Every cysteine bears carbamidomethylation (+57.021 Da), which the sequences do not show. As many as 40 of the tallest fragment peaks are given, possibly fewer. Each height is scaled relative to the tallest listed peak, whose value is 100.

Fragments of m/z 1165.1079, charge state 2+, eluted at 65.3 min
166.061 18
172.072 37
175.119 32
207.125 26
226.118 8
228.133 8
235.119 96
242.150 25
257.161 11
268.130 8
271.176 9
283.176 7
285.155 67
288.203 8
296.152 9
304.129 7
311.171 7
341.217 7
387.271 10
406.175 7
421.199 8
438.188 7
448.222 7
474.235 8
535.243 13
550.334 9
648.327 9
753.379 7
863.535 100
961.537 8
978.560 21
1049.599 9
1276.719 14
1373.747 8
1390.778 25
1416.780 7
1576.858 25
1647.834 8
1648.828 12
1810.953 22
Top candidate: NGIYAPHWNINAN(+0.98)SLLYVIR
Chance of being right: 99%
Could also be: none
Mods: deamidation on N13
Mass error: -0.1 ppm
Cleavages seen: 14 of 19
Explained peaks: y1 at 175.119, y2 at 288.203, y3 at 387.271, y4 at 550.334, y7 at 863.535, y8 at 978.560, y9 at 1049.599, y11 at 1276.719, y12 at 1390.778, y13 at 1576.858, y15 at 1810.953, b2 at 172.072, b3 at 285.155, b4 at 448.222, y2-NH3 at 271.176, y8-NH3 at 961.537, y12-NH3 at 1373.747, b3-NH3 at 268.130, a3 at 257.161, internal PH-CO at 207.125, internal NI at 228.133, internal PH at 235.119, internal PHW at 421.199, internal HWN at 438.188, internal PHWN at 535.243, internal PHWNI at 648.327

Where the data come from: Proteins were proteolysed with trypsin. Fragmented by HCD.